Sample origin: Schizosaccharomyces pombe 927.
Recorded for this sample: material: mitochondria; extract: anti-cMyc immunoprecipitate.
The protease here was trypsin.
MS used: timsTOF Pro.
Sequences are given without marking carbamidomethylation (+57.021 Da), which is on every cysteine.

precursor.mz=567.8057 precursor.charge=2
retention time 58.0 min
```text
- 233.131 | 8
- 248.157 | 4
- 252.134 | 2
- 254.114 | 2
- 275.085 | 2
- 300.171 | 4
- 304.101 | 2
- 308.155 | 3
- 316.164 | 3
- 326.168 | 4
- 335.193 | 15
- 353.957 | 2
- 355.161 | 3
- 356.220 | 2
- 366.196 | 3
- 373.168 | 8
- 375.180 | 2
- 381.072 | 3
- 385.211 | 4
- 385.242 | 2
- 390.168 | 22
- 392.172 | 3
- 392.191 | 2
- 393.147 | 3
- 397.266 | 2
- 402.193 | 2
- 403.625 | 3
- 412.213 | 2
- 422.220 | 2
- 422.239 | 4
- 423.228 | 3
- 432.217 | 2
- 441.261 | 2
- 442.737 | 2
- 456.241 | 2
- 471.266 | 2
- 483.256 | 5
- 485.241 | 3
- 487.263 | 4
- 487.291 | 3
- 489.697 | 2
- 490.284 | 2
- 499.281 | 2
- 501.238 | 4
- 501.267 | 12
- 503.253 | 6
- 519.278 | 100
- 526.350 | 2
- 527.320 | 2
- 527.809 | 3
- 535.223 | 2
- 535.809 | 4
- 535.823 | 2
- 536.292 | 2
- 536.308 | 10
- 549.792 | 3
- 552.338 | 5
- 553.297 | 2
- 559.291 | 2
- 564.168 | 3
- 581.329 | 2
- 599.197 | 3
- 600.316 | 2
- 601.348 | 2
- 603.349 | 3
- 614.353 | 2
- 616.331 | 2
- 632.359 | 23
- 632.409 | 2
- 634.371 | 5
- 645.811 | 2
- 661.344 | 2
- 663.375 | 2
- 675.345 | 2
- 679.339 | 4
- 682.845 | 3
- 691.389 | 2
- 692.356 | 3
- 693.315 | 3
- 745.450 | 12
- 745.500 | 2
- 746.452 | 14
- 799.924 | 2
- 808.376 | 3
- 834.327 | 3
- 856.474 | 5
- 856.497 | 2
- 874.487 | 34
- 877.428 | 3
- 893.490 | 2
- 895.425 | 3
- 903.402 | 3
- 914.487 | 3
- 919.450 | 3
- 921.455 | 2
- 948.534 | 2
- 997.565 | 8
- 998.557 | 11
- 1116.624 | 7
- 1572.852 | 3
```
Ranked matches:
1. M[Oxidation]LEIIPSSTK, 0.99
PTMs: oxidation on M1; Chemical formula: C49H87N11O17S; Calculated mass: 1133.6002 Da; Precursor mass error: -3.0 ppm; From protein: RNA-binding protein involved in heterochromatin assembly dri1 (dri1, O13801); Protein positions: 306-315; Organism: Schizosaccharomyces pombe; Order not fixed by the main ion series: M1-L2, T9-K10
Ions assigned: a2 = 233.131, y2 = 248.157, b3-CH4SO = 326.168, y3 = 335.193, internal LEI = 356.220, internal PSST = 373.168, b3 = 390.168, y4 = 422.220, b4-H2O = 485.241, y5-H2O = 501.267, b4 = 503.253, y5 = 519.278, p-CH4SO^2 = 535.809, b5-CH4SO = 552.338, p-NH3^2 = 559.291, y6-H2O = 614.353, b5 = 616.331, y6 = 632.359, y7 = 745.450, y8-H2O = 856.474, y8 = 874.487